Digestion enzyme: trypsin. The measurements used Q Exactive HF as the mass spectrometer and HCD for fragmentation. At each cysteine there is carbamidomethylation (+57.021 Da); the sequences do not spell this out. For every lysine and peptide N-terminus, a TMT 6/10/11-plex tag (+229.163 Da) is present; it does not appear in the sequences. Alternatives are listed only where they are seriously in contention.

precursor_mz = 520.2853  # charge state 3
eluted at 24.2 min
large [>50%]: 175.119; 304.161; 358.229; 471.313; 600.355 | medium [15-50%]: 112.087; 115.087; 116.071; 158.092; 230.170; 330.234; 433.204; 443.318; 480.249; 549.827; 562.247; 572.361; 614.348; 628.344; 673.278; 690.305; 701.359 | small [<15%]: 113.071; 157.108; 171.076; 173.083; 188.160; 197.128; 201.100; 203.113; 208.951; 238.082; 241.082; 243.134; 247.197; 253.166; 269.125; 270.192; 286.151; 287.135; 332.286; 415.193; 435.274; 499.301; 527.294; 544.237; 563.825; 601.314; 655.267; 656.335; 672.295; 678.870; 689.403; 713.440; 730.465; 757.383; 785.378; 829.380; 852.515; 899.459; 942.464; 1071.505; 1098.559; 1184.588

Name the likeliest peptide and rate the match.
#1 QLELRQEEER (99%)

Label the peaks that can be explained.
112.09: imm(R-NH3), 157.11: y1-H2O, 158.09: y1-NH3, 175.12: y1, 230.17: cleaved tag, 243.13: internal-LE, 270.19: internal-LR, 286.15: y2-H2O, 287.14: y2-NH3, 304.16: y2, 330.23: a1, 358.23: b1, 415.19: y3-H2O, 433.20: y3, 435.27: b5++, 443.32: a2, 471.31: b2, 480.25: y7++, 499.30: b6++, 527.29: internal-ELRQ, 544.24: y4-H2O, 562.25: y4, 563.83: b7++, 572.36: a3, 600.36: b3, 601.31: y9++, 628.34: b8++, 672.30: y5-H2O, 673.28: y5-NH3, 690.31: y5, 713.44: b4, 829.38: y6-NH3, 852.52: b5-NH3, 942.46: y7-NH3, 1071.51: y8-NH3, 1184.59: y9-NH3

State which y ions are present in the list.
y1, y2, y3, y4, y5, y7 and y9.